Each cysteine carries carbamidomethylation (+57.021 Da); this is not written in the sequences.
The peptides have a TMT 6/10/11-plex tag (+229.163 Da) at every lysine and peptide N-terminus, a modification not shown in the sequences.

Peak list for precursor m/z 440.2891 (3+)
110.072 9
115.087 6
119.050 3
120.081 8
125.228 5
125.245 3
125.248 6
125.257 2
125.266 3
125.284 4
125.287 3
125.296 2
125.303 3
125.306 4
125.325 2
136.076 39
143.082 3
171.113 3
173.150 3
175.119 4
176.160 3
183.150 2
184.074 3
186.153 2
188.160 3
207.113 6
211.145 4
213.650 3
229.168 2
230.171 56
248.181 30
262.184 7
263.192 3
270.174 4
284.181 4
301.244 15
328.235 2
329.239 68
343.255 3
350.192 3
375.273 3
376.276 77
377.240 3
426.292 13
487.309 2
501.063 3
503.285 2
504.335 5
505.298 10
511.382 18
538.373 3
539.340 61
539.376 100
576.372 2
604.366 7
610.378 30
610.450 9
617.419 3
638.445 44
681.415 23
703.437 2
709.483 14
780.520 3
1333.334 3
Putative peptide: VPLVAAYK [99%]
PTMs: only the fixed ones | Calculated monoisotopic mass: 1317.8426 Da | Share of listed intensity explained: 76% | Cleavages seen: 7 of 7 | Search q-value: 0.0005 | Protein's organism: Gadus morhua | Observed mass: 1317.845 Da
Annotated peaks: 115.087 [internal AA-28] | 136.076 [imm. Y] | 143.082 [internal AA] | 171.113 [internal VA] | 183.150 [internal PL-28] | 211.145 [internal PL] | 230.171 [whole tag] | 270.174 [y2(2+)] | 301.244 [a1] | 329.239 [b1] | 376.276 [y1] | 426.292 [b2] | 511.382 [a3] | 539.340 [y2] | 539.376 [b3] | 610.378 [y3] | 610.450 [a4] | 638.445 [b4] | 681.415 [y4] | 709.483 [b5] | 780.520 [b6]

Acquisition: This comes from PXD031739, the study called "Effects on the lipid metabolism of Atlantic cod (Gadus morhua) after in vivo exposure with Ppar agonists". Sample source (organism): Gadus morhua. Conditions of this sample: material: liver. Protease: trypsin. The instrument was Q Exactive, and the fragmentation method was HCD.